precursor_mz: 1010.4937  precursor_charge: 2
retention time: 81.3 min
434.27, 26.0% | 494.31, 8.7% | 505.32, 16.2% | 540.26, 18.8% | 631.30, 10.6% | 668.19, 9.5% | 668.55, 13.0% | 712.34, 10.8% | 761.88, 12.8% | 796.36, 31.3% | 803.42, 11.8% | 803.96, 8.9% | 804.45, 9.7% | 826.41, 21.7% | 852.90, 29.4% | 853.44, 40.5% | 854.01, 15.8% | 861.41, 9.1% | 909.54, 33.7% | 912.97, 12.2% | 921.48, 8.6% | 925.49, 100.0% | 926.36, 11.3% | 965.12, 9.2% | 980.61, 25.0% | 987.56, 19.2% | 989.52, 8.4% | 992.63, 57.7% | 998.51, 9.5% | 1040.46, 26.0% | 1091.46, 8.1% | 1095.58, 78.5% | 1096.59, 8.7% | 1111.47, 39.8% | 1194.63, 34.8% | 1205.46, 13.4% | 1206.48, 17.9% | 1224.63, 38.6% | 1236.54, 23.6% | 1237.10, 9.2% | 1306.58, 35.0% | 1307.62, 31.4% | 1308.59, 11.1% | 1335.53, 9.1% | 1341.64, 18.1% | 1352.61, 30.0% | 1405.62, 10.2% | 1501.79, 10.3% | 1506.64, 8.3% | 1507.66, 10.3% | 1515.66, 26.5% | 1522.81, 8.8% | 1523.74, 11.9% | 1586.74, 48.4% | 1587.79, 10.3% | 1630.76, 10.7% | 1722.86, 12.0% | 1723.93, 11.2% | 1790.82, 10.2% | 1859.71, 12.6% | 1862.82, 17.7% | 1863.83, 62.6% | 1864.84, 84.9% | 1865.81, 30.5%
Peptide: (tmtpro)-EAYQLADVFC(cam)EQSR, 99%
Molecular formula: C81[13C]7H135N21[15N]2O29S; Calculated mass: 2018.9692 Da; Precursor error: +1.8 ppm; Share of listed intensity explained: 45%; Backbone bonds with an ion: 11 of 13; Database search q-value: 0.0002
Explained peaks: 434.27 b1; 505.32 b2; 796.36 b4; 826.41 y6; 909.54 b5; 925.49 y7; 926.36 y7 iso1; 980.61 b6; 1040.46 y8; 1095.58 b7; 1096.59 b7 iso1; 1111.47 y9; 1194.63 b8; 1224.63 y10; 1341.64 b9; 1352.61 y11; 1501.79 b10; 1515.66 y12; 1586.74 y13; 1587.79 y13 iso1; 1630.76 b11

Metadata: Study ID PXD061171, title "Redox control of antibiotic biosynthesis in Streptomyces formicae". Organism(s): Streptomyces formicae. Biomass from SFM agar (5 days, cellophane) lysed in SDS, chloroform/methanol precipitation, trypsin digestion in SDC, TMT16plex labelling, pooled, high-pH reversed-phase fractionation, LC-MS/MS on Orbitrap Eclipse. Experimental condition: material: whole-cell biomass; medium: SFM agar; time: 5 days growth. The peptides result from digestion with trypsin. Instrument: Orbitrap Eclipse; fragmentation: CID. Expect fragment mass errors of up to 0.5 m/z.